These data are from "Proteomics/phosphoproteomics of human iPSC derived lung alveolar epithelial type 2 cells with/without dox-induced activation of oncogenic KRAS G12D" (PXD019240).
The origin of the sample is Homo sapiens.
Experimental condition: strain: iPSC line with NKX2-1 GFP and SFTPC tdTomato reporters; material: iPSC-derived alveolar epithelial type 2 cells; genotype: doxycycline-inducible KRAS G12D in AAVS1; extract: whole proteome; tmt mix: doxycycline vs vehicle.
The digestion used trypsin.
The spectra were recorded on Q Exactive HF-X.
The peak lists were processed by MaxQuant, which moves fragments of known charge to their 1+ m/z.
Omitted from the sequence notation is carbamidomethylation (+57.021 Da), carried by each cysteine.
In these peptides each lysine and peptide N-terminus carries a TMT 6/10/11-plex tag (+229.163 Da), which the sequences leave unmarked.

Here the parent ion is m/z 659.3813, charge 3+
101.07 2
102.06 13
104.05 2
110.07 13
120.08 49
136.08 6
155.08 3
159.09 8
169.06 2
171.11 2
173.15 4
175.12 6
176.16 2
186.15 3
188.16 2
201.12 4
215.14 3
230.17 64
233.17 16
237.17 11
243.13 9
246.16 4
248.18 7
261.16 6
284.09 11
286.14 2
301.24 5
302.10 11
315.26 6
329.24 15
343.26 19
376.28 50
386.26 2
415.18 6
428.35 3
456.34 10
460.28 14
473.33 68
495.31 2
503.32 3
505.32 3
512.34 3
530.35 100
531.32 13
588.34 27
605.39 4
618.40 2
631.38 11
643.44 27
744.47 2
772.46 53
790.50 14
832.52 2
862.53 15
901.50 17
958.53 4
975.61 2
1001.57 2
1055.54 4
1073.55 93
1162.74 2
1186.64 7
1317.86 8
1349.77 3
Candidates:
1. VMAGALEGDLFIGPK: toss-up
2. VMAGALEGDIFIGPK: toss-up
Precursor neutral mass: 1975.122 Da
Annotation (best match): {"376.28": "y1", "473.33": "y2", "237.17": "y2^2", "530.35": "y3", "643.44": "y4", "790.50": "y5", "329.24": "b1", "460.28": "b2", "531.32": "b3", "588.34": "b4", "772.46": "b6", "901.50": "b7", "958.53": "b8", "1073.55": "b9", "1186.64": "b10", "512.34": "y3-H2O", "1055.54": "b9-H2O", "301.24": "a1", "503.32": "a3", "744.47": "a6", "155.08": "int. GP", "171.11": "int. IG", "215.14": "int. LE-CO", "233.17": "int. LF-CO", "243.13": "int. LE", "261.16": "int. LF", "284.09": "int. EGD-H2O", "286.14": "int. GDL", "302.10": "int. EGD", "415.18": "int. LEGD", "102.06": "immonium E", "104.05": "immonium M", "120.08": "immonium F", "230.17": "intact tag"}